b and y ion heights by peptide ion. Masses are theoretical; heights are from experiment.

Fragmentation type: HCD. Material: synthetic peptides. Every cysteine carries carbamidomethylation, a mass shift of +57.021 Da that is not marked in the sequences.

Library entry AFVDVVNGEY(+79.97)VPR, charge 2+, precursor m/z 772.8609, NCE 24
175.119 5 y1
219.113 37 b2
272.172 34 y2
318.181 17 b3
371.240 8 y3
433.208 39 b4
457.692 1 y7++
507.226 4 y8++
532.277 57 b5
556.760 1 y9++
614.270 20 y4
631.345 25 b6
663.808 18 y11++
737.342 3 y12++
743.312 9 y5
745.388 9 b7
800.334 60 y6
802.409 2 b8
914.377 100 y7
931.452 4 b9
1013.445 84 y8
1112.514 16 y9
1174.482 5 b10
1227.541 35 y10
1273.550 8 b11
1326.609 8 y11

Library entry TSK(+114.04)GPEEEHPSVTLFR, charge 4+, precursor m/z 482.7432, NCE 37
175.119 18 y1
189.087 6 b2
244.627 1 b4++
322.187 23 y2
410.240 12 y7++
431.225 4 b3
435.271 19 y3
478.769 5 y8++
480.909 2 y12+++
488.246 3 b4
536.319 30 y4
607.812 3 y10++
635.388 13 y5
672.333 4 y11++
720.859 8 y12++
722.420 26 y6
749.370 22 y13++
819.472 100 y7
956.531 13 y8
1085.574 4 y9
1214.616 3 y10
1343.659 2 y11

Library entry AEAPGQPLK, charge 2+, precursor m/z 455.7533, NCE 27
147.113 4 y1
201.087 97 b2
272.124 20 b3
320.195 66 y6++
355.713 29 y7++
357.250 22 y3
485.308 1 y4
542.330 12 y5
639.382 100 y6
710.420 60 y7
839.462 2 y8

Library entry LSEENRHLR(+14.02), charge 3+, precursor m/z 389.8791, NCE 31
189.135 10 y1
201.123 2 b2
302.219 2 y2
355.214 11 y5++
419.736 8 y6++
433.709 1 b7++
439.278 5 y3
484.257 20 y7++
527.773 100 y8++
866.411 3 b7

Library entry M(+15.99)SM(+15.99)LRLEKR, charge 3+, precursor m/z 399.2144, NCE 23
152.111 1 y2++
175.119 17 y1
235.075 5 b2
273.174 1 y4++
303.214 20 y2
326.151 3 b5++
351.224 15 y5++
382.110 3 b3
407.767 43 y6++
432.257 4 y3
447.215 2 b7++
481.284 46 y7++
524.800 100 y8++
545.341 5 y4

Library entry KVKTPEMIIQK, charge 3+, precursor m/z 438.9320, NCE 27
147.113 55 y1
228.171 32 b2
251.173 9 y4++
275.171 36 y2
277.687 5 b5++
316.694 14 y5++
342.208 27 b6++
356.266 9 b3
388.255 86 y3
407.728 27 b7++
429.741 55 y7++
457.313 14 b4
464.270 45 b8++
480.265 9 y8++
501.340 91 y4
520.812 14 b9++
544.313 32 y9++
584.842 27 b10++
593.847 41 y10++
632.380 100 y5
683.409 18 b6
761.423 18 y6
814.449 27 b7
858.475 50 y7
927.533 27 b8
959.523 27 y8
1040.617 9 b9

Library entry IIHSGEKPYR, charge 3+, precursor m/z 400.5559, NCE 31
175.119 22 y1
218.121 24 y3++
227.175 5 b2
282.169 1 y4++
319.169 6 b6++
338.182 21 y2
364.234 11 b3
375.201 7 y6++
418.717 33 y7++
435.235 90 y3
451.266 1 b4
487.246 100 y8++
508.288 2 b5
543.788 19 y9++
563.330 21 y4
637.330 4 b6
692.373 4 y5
749.394 33 y6
836.426 79 y7

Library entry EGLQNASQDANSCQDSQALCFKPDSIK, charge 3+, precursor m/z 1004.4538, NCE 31
147.113 10 y1
187.071 20 b2
260.197 3 y2
300.155 9 b3
347.229 30 y3
428.214 15 b4
462.256 4 y4
497.755 11 y8++
542.257 6 b5
554.297 8 y9++
559.309 100 y5
589.816 7 y10++
613.294 11 b6
687.404 25 y6
697.361 9 y12++
700.326 3 b7
754.874 5 y13++
818.904 3 y14++
828.385 2 b8
834.472 21 y7
898.919 6 y15++
942.435 15 y16++
994.503 37 y8
999.456 22 y17++
1014.449 2 b10
1034.975 22 y18++
1092.488 25 y19++
1107.587 17 y9
1156.518 12 y20++
1178.624 20 y10
1200.034 42 y21++
1235.552 19 y22++
1275.553 3 b23++
1292.574 22 y23++
1306.682 4 y11
1393.714 12 y12
1508.741 5 y13
1636.800 3 y14

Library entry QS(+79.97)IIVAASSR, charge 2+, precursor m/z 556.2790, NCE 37
175.119 20 y1
262.151 3 y2
296.064 5 b2
349.183 13 y3
409.148 2 b3
420.220 27 y4
491.257 90 y5
590.326 100 y6
703.410 49 y7
816.494 15 y8
983.492 2 y9

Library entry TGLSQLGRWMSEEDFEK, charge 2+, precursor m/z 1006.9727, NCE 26
147.113 27 y1
276.155 32 y2
423.224 100 y3
487.251 5 b5
538.251 36 y4
600.335 7 b6
667.293 29 y5
795.865 36 b14++
813.458 8 b8
827.880 5 y13++
869.399 19 b15++
871.396 20 y14++
883.368 31 y7
933.920 34 b16++
999.537 8 b9
1014.408 8 y8
1130.578 36 b10
1346.652 24 b12
1413.610 15 y11
1475.695 22 b13
1590.722 37 b14
1737.790 10 b15

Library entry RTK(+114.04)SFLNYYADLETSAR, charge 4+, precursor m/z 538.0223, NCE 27
167.098 1 y3++
175.119 7 y1
217.622 8 y4++
246.156 8 y2
258.156 2 b2
282.143 1 y5++
333.188 30 y3
338.685 2 y6++
367.701 2 b5++
424.243 5 b6++
434.236 100 y4
481.264 7 b7++
500.294 3 b3
562.796 30 b8++
563.278 64 y5
587.326 4 b4
644.328 21 b9++
676.362 7 y6
679.846 12 b10++
734.394 8 b5
737.360 52 b11++
791.389 5 y7
793.902 8 b12++
847.478 12 b6
858.423 2 b13++
862.427 3 y8
961.521 11 b7
1025.490 1 y9
1124.585 10 b8
1473.712 2 b11

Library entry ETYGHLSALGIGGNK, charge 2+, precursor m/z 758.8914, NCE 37
147.113 27 y1
231.098 12 b2
261.156 27 y2
318.177 25 y3
375.199 100 y4
451.182 2 b4
488.283 24 y5
533.804 14 y11++
545.304 61 y6
562.315 6 y12++
588.241 45 b5
643.846 3 y13++
658.388 32 y7
694.370 6 y14++
701.325 24 b6
729.425 25 y8
788.357 12 b7
816.457 77 y9
859.394 15 b8
929.541 48 y10
972.479 9 b9
1029.500 22 b10
1066.600 9 y11
1123.622 13 y12
1142.584 2 b11
1286.685 2 y13

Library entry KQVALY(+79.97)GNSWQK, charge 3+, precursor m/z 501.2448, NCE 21
147.113 50 y1
275.171 7 y2
331.666 6 y5++
356.229 28 b3
360.177 14 y6++
392.194 41 b6++
427.266 100 b4
461.251 23 y3
481.692 19 y7++
521.242 19 b9++
538.234 50 y8++
540.350 90 b5
548.283 54 y4
573.753 23 y9++
614.282 7 b10++
662.326 19 y5
678.311 15 b11++
719.347 76 y6
783.380 27 b6
840.402 19 b7
962.377 55 y7
1041.476 7 b9